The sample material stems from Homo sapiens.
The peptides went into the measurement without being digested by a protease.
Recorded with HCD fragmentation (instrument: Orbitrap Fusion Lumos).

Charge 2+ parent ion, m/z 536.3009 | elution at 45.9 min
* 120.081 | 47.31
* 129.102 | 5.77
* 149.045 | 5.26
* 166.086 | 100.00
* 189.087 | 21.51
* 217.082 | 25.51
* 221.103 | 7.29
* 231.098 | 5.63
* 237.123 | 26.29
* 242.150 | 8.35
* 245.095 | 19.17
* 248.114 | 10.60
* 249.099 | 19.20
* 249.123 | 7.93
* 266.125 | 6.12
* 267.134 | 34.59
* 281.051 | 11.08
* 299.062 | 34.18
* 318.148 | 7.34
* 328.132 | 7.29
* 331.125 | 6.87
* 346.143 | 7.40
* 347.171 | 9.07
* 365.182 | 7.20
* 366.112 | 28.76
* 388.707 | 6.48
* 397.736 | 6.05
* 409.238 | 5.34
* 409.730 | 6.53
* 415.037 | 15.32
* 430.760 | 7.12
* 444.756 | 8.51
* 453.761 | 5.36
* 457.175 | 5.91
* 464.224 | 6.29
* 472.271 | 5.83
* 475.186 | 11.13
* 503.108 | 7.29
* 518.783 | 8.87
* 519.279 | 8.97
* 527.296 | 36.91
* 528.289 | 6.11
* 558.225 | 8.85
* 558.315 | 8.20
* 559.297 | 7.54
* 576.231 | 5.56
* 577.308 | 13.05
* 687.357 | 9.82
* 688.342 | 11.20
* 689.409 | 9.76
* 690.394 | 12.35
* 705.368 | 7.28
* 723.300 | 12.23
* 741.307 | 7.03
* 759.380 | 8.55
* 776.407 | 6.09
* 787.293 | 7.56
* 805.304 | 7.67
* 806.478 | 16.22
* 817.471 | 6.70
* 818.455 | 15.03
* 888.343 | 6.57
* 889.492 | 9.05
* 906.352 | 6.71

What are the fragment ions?
y1 +F 166.086
y2 +A 237.123
y3 +Q 365.182
y7 806.478
y8++ +H 472.271
b2 +QH 266.125
b8++ 453.761
y3-H2O 347.171
b2-H2O 248.114
b2-NH3 249.099
b4-NH3 464.224
b5-NH3 577.308
b6-H2O 689.409
b6-NH3 690.394
b7-H2O 817.471
b7-NH3 818.455
b7-H2O++ 409.238
b7-NH3++ 409.730
b8-NH3 889.492
b8-H2O++ 444.756
prec-H2O++ 527.296
internal IQ 242.150
imm F 120.081

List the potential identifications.
QHSKIIQAF, probability 0.99

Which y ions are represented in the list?
y1, y2, y3, y7 and y8.

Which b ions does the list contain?
b2 and b8.

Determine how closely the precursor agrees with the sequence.
The calculated value is m/z 536.3009, and the resulting error is 0.0 ppm.